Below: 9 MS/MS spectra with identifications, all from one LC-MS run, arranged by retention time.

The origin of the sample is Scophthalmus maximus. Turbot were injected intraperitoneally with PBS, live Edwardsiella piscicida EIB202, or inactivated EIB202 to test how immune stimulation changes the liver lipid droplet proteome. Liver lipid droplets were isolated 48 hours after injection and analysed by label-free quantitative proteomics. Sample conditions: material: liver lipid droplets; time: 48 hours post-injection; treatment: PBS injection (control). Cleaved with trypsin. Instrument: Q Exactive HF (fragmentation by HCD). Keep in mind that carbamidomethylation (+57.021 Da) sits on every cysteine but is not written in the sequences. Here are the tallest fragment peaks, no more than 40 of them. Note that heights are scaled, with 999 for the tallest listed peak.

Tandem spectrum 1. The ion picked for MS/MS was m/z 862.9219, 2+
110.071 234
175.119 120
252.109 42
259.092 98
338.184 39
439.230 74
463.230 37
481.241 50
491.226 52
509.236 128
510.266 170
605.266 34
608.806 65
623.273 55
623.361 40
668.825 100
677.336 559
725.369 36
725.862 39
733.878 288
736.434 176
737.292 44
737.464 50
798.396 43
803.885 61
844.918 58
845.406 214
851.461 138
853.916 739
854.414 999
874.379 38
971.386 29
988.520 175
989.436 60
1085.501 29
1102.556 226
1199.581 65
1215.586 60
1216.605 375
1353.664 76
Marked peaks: y1 at 175.119 | y2 at 338.184 | y3 at 439.230 | y4 at 510.266 | y6 at 736.434 | y7 at 851.461 | y8 at 988.520 | y9 at 1102.556 | y10 at 1216.605 | y10^2+ at 608.806 | y11 at 1353.664 | y11^2+ at 677.336 | y12^2+ at 733.878 | y13^2+ at 798.396 | b2 at 259.092 | b4 at 509.236 | b5 at 623.273 | b7 at 874.379 | y10-NH3 at 1199.581 | y11-NH3^2+ at 668.825 | y12-NH3^2+ at 725.369 | b4-H2O at 491.226 | b5-H2O at 605.266 | b8-H2O at 971.386 | a4 at 481.241 | p-H2O^2+ at 853.916 | p-NH3^2+ at 854.414 | int HN at 252.109 | immonium H at 110.071
First choice: EEIHNNHDLIATYR
Confidence: 99%

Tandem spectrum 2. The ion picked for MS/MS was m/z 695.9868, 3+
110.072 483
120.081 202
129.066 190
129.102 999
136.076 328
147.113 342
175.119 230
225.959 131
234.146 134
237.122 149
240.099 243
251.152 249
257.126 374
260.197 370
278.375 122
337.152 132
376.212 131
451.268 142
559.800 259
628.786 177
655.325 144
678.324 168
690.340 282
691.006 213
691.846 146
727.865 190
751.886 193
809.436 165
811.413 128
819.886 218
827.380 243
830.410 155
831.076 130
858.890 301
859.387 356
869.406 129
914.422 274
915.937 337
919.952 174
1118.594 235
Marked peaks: y1 at 147.113 | y2 at 260.197 | y12^2+ at 678.324 | y13^2+ at 727.865 | y15^2+ at 858.890 | b2 at 129.066 | b3 at 257.126 | b8 at 830.410 | b12^2+ at 628.786 | y1-H2O at 129.102 | b3-NH3 at 240.099 | immonium H at 110.072 | y15^2+ 13C at 859.387
First choice: AGQIDM(+15.99)VVSDHSPCTPDLK
Confidence: 90%

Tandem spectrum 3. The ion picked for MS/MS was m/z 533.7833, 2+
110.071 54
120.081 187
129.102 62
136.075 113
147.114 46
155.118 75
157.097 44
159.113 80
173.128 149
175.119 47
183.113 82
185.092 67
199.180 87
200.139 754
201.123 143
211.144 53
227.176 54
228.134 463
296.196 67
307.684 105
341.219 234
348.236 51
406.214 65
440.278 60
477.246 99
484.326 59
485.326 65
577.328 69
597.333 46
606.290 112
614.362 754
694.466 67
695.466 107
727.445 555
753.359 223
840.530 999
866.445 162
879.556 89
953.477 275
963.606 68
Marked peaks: y1 at 147.114 | y3 at 406.214 | y4 at 477.246 | y5 at 606.290 | y6 at 753.359 | y7 at 866.445 | y8 at 953.477 | b2 at 201.123 | y1-H2O at 129.102 | b2-H2O at 183.113 | b3-H2O at 296.196 | a2 at 173.128 | immonium F at 120.081
First choice: ISLFEAMQK
Confidence: 99%

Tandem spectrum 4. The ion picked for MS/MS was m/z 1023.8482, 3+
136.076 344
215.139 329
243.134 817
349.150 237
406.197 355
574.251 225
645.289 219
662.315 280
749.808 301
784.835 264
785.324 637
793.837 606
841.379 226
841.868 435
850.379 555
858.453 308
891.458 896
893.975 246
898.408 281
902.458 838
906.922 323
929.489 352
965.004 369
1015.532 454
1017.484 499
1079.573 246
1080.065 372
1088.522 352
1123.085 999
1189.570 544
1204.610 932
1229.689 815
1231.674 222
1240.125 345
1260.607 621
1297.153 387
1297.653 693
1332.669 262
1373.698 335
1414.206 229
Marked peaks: y7 at 891.458 | y10 at 1229.689 | y15^2+ at 858.453 | y16^2+ at 893.975 | y17^2+ at 929.489 | y18^2+ at 965.004 | y19^2+ at 1015.532 | y20^2+ at 1079.573 | y21^2+ at 1123.085 | y22^2+ at 1204.610 | y23^2+ at 1240.125 | y24^2+ at 1297.153 | y25^2+ at 1332.669 | y26^2+ at 1414.206 | b2 at 243.134 | b3 at 406.197 | b6 at 662.315 | b5-NH3 at 574.251 | b6-NH3 at 645.289 | a2 at 215.139 | int YAN at 349.150 | immonium Y at 136.076 | y20^2+ 13C at 1080.065 | y24^2+ 13C at 1297.653
First choice: IEYANAYSQTAAAGQSDVPLKPEEFTIR
Confidence: 99%

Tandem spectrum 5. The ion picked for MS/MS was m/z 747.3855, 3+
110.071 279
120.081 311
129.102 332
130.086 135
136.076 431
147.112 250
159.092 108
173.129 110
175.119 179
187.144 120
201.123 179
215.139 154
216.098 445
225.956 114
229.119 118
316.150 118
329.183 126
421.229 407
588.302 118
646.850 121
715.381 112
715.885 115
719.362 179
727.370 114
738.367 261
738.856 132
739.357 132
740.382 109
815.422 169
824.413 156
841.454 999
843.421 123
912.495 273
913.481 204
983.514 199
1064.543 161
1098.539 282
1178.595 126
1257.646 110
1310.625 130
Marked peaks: y1 at 147.112 | y7 at 841.454 | y7^2+ at 421.229 | y8 at 912.495 | y9 at 983.514 | y10 at 1098.539 | b2 at 216.098 | b3 at 329.183 | b6 at 588.302 | b8 at 815.422 | b12 at 1257.646 | y1-H2O at 129.102 | y1-NH3 at 130.086 | y6-NH3 at 727.370 | y7-NH3 at 824.413 | int LT-CO at 187.144 | int VE-CO at 201.123 | int LT at 215.139 | int VE at 229.119
First choice: SQLTGTINVEVDAAPQQNLNK
Confidence: 90%

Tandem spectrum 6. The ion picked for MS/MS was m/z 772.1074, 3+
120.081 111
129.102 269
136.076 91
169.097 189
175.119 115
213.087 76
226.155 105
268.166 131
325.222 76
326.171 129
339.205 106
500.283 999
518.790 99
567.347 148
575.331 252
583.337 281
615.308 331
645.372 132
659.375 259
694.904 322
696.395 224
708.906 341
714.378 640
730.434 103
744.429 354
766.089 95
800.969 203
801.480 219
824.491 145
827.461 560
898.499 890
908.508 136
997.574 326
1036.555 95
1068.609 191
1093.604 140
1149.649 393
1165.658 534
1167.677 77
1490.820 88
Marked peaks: y1 at 175.119 | y4 at 500.283 | y5 at 615.308 | y6 at 714.378 | y7 at 827.461 | y8 at 898.499 | y9 at 997.574 | y10 at 1068.609 | y11 at 1165.658 | y11^2+ at 583.337 | y14 at 1490.820 | y20^2+ at 1093.604 | b2 at 226.155 | b3 at 325.222 | b5 at 567.347 | b6 at 696.395 | b7 at 824.491 | b9 at 1036.555 | b9^2+ at 518.790 | b10 at 1149.649 | b10^2+ at 575.331 | b12^2+ at 659.375 | b13^2+ at 708.906 | b14^2+ at 744.429 | b15^2+ at 800.969 | p-H2O^3+ at 766.089 | int PA at 169.097 | int PD at 213.087 | int PAV at 268.166 | int PVE at 326.171 | int PAVA at 339.205
First choice: KPVEIEKPDLPAVALVDPVER
Confidence: 99%

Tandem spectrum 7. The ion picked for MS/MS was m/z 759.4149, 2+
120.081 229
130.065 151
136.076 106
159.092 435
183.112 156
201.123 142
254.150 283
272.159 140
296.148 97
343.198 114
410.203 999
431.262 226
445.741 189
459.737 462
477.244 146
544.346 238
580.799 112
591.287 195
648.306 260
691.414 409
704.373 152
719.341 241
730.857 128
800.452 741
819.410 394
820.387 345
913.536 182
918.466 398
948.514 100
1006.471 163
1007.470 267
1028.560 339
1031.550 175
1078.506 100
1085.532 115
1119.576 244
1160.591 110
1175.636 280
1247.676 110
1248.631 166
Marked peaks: y8 at 800.452 | y9 at 913.536 | y10 at 1028.560 | y11 at 1175.636 | b2 at 201.123 | b3 at 272.159 | b4 at 343.198 | b2-H2O at 183.112 | b3-H2O at 254.150 | immonium F at 120.081
First choice: LSAAFDLPATAELAK
Confidence: 90%

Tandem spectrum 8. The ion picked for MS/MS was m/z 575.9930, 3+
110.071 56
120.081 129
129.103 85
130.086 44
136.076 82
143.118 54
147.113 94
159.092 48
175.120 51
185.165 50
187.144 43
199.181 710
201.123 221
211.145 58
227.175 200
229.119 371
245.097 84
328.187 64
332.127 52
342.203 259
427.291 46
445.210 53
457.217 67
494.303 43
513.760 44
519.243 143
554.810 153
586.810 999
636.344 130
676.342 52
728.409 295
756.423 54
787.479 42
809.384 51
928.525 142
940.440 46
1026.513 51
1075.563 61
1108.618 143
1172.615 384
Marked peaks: y1 at 147.113 | y4 at 494.303 | y6 at 728.409 | y8 at 928.525 | y9 at 1075.563 | y10 at 1172.615 | y10^2+ at 586.810 | y11^2+ at 636.344 | b2 at 227.175 | b3 at 342.203 | y1-H2O at 129.103 | y1-NH3 at 130.086 | y10-CH4SO at 1108.618 | y10-CH4SO^2+ at 554.810 | a2 at 199.181 | int SL at 201.123 | int LP at 211.145 | int LD at 229.119 | int PM(+15.99) at 245.097 | int DIV at 328.187 | int PM(+15.99)S at 332.127 | int PM(+15.99)SL at 445.210 | immonium H at 110.071 | immonium Y at 136.076
First choice: LLDIVPM(+15.99)SLPHYAIK
Confidence: 99%

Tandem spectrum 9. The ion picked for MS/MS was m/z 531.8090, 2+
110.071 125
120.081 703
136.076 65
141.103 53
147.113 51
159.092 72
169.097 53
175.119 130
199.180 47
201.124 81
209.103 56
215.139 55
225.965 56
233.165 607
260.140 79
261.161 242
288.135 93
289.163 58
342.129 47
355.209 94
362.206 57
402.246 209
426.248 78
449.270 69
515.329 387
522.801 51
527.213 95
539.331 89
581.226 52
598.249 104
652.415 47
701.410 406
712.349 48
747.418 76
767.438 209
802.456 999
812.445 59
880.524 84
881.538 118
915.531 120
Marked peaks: y1 at 175.119 | y2 at 289.163 | y3 at 402.246 | y4 at 515.329 | y5 at 701.410 | y6 at 802.456 | y7 at 915.531 | b2 at 261.161 | b3 at 362.206 | y7-H2O^2+ at 449.270 | a2 at 233.165 | p-H2O^2+ at 522.801 | int LT at 215.139 | int TW-CO at 260.140 | int TW at 288.135 | immonium F at 120.081 | immonium W at 159.092
First choice: FLTWLLNR
Confidence: 99%
Probably mixed in: APDENALIDLLAHAK, 3+, precursor 530.95. Ions: y1 at 147.113 | b2 at 169.097 | y3 at 355.209 | y4 at 426.248 | y5 at 539.331 | b6 at 598.249 | y6 at 652.415 | y7 at 767.438 | y8 at 880.524